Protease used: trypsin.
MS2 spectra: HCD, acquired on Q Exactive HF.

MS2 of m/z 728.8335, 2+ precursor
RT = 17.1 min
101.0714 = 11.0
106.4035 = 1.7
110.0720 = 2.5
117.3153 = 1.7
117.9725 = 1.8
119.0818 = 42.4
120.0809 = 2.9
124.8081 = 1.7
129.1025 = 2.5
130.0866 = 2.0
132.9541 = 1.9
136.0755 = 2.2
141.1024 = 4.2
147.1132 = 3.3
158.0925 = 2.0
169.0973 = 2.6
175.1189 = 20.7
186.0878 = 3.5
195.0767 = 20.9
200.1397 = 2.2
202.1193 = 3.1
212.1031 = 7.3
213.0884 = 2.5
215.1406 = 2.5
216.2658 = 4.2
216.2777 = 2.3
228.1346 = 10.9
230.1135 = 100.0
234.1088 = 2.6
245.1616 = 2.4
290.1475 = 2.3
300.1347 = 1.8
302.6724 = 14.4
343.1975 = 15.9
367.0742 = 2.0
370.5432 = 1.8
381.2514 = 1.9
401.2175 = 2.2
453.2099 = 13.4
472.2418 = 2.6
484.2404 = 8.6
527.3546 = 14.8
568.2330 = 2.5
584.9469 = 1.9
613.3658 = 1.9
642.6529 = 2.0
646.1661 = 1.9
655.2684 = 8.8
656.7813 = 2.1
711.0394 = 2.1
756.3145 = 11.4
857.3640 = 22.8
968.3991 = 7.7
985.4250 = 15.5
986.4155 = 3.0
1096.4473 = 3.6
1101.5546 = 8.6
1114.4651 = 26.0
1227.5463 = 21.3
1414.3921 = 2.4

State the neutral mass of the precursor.
First m/z − 1.00728, then × 2: 1455.652 Da.

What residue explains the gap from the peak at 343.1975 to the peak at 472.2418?
A residue mass of 129.0426, that of glutamate (E), matches the observed gap of 129.0443.

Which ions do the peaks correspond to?
y1+ 175.1189
y2+ 290.1475
y3+ 453.2099
y4+ 568.2330
y5+ 655.2684
y6+ 756.3145
y7+ 857.3640
y8+ 985.4250
y9+ 1114.4651
y10+ 1227.5463
b2+ 230.1135
b3+ 343.1975
b4+ 472.2418
y1-NH3+ 158.0925
y8-NH3+ 968.3991
y9-H2O+ 1096.4473
b2-H2O+ 212.1031
b2-NH3+ 213.0884
a2+ 202.1193
immonium Q 101.0714
immonium Y 136.0755

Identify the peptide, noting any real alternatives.
1. TQIEQTTSDYDR	very high

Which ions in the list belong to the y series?
y1, y2, y3, y4, y5, y6, y7, y8, y9 and y10.